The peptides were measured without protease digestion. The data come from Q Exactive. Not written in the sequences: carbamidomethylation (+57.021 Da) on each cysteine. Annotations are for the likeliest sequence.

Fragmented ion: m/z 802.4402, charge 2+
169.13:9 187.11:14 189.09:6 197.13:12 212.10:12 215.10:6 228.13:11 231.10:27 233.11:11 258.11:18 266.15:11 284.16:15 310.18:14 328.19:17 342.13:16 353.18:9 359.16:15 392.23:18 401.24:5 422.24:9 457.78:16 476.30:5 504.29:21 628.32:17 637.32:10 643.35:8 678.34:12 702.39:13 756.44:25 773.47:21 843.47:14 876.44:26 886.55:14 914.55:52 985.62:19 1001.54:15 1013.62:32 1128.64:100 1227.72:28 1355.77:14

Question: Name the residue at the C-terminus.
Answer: T, threonine.

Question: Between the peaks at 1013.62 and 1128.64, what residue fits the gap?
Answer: The difference is 115.02, which corresponds to aspartate (D), residue mass 115.03.

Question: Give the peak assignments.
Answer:
- b4, 504.29
- b6, 702.39
- b7^2+, 401.24
- b8, 914.55
- b8^2+, 457.78
- b9, 1013.62
- b10, 1128.64
- b11, 1227.72
- b12, 1355.77
- y2-H2O, 231.10
- y3-H2O, 359.16
- b7-H2O^2+, 392.23
- a4, 476.30
- a8, 886.55
- a9, 985.62
- internal VD-CO, 187.11
- internal VD, 215.10
- internal VQ, 228.13
- internal QE, 258.11
- internal LVD, 328.19

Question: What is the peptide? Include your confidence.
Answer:
  RYIAPTVLVDVQET (confidence 0.99)

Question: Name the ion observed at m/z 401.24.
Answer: m/z 401.24 is assigned as b7^2+, that is, the first 7 residues (RYIAPTV), charge 2+.

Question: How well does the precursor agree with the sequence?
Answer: theoretical_mz=802.4381; error=+2.6 ppm.